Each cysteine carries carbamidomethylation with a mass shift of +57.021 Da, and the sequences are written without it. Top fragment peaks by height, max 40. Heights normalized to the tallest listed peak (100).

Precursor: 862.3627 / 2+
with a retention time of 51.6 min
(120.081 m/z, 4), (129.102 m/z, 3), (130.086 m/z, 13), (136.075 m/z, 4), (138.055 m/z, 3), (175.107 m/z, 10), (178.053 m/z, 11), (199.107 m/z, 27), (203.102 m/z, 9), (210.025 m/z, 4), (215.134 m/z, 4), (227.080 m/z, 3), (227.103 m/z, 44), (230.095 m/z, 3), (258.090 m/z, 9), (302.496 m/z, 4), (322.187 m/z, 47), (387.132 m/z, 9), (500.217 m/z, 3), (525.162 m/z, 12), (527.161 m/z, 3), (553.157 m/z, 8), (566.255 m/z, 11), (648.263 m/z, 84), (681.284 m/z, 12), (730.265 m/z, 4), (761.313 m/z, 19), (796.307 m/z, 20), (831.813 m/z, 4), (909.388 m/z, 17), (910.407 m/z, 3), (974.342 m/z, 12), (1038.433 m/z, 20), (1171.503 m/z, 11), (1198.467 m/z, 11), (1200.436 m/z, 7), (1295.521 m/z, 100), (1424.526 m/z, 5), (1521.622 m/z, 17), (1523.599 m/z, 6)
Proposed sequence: TTPEPCELDDEDFR
Posterior probability: 0.99
Error: +3.8 ppm
Intensity explained: 80%
Cleavages seen: 9 of 13
Observed mass: 1722.711 Da
Order taken from the database: P3-E4, E11-D12, F13-R14
Assigned peaks:
Imm-F 120.081
a2 175.107
int TP 199.107
b2 203.102
int PE 227.103
int PC-CO 230.095
int PC 258.090
y2 322.187
int EPC 387.132
int PCEL 500.217
y4 566.255
y10++ 648.263
y5 681.284
y12++ 761.313
y6 796.307
y7 909.388
b8-H2O 910.407
y8 1038.433
y9 1198.467
y10 1295.521
y12 1521.622

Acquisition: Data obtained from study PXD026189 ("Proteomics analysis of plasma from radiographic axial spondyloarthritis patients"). The biological source of the sample is Homo sapiens. Sample details: material: depleted plasma; time: baseline; treatment: none (pre-treatment); clinical group: axial spondyloarthritis, non-responder. Peptides were generated by digestion with trypsin. The instrument in this experiment was Q Exactive HF.